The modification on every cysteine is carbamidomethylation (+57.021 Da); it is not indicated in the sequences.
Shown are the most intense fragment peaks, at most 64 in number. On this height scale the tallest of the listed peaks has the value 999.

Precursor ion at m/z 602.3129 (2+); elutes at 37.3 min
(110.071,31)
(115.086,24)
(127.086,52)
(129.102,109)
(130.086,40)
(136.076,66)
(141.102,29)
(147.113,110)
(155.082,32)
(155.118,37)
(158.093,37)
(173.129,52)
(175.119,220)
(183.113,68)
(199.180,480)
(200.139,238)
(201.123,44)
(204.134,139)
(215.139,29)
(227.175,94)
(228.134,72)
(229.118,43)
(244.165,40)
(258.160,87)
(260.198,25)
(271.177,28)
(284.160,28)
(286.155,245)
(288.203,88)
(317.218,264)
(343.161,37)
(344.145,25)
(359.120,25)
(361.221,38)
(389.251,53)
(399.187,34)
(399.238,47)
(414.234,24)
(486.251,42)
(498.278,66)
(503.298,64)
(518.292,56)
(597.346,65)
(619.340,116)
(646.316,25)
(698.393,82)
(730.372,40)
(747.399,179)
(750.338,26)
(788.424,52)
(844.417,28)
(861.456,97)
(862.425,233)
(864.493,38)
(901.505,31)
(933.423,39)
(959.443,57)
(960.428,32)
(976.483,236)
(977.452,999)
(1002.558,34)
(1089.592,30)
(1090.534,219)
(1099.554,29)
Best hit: IIDDQTETIR
Chance of being right: 99%
Alternative assignments: n/a
PTMs: none
Precursor mass error: -2.5 ppm
Matched intensity: 52%
Backbone bonds with an ion: 9 of 9
From protein: Leucine-rich repeat and coiled-coil domain-containing protein 1 (LRRCC1, Q9C099)
Location: 818-827
Precursor neutral mass: 1202.611 Da
Order not shown by the fragments: none
Matched peaks: 175.119 = y1, 288.203 = y2, 389.251 = y3, 518.292 = y4, 619.340 = y5, 747.399 = y6, 862.425 = y7, 977.452 = y8, 1090.534 = y9, 227.175 = b2, 158.093 = y1-NH3, 271.177 = y2-NH3, 730.372 = y6-NH3, 844.417 = y7-H2O, 959.443 = y8-H2O, 960.428 = y8-NH3, 199.180 = a2, 201.123 = internal ID-CO, 215.139 = internal TI, 229.118 = internal ID, 344.145 = internal IDD, 359.120 = internal DDQ

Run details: This sample is of Homo sapiens origin. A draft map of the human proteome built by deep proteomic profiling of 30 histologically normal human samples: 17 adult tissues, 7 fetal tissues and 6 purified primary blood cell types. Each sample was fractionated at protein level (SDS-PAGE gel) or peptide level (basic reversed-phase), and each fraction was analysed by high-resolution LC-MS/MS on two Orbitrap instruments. Digestion: trypsin. Fragmentation was carried out by HCD.